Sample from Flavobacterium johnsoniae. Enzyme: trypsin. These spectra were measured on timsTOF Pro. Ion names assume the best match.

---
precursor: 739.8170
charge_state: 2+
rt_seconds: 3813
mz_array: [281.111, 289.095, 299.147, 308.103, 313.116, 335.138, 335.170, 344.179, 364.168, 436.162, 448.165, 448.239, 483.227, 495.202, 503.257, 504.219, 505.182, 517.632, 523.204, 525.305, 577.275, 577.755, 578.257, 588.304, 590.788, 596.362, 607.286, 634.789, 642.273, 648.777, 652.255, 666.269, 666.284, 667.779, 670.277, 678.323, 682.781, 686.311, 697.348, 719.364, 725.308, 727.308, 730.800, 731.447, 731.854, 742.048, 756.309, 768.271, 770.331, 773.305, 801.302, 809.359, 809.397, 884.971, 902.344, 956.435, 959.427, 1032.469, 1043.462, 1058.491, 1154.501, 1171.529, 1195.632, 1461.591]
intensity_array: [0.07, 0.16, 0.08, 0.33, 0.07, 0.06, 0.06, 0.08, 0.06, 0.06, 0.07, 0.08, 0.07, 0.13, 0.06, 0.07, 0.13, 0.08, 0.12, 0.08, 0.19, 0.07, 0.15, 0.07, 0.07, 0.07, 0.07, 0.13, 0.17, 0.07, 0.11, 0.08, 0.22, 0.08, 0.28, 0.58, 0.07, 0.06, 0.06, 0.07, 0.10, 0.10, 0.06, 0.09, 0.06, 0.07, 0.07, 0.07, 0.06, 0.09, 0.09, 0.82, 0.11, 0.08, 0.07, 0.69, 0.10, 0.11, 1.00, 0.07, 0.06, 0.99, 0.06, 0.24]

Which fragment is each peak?
y3 448.239; y4 577.275; y5 678.323; y6 809.359; y7 956.435; y8 1043.462; y9 1171.529; y10 2+ 666.284; b2 308.103; b3 436.162; b4 523.204; b5 670.277; b6 801.302; b7 902.344; y9-NH3 1154.501; y9-NH3 2+ 577.755; b4-H2O 505.182; b5-H2O 652.255; a4 495.202; a5 642.273; a6 773.305; prec-H2O 2+ 730.800; internal-C(+57.02)Q 289.095; internal-TEL 344.179

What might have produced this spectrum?
  FC(+57.02)QSFMTELC(+57.02)R [99%]

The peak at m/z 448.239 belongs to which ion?
m/z 448.239 is identified as y3, representing the last 3 residues (LCR), charge 1+.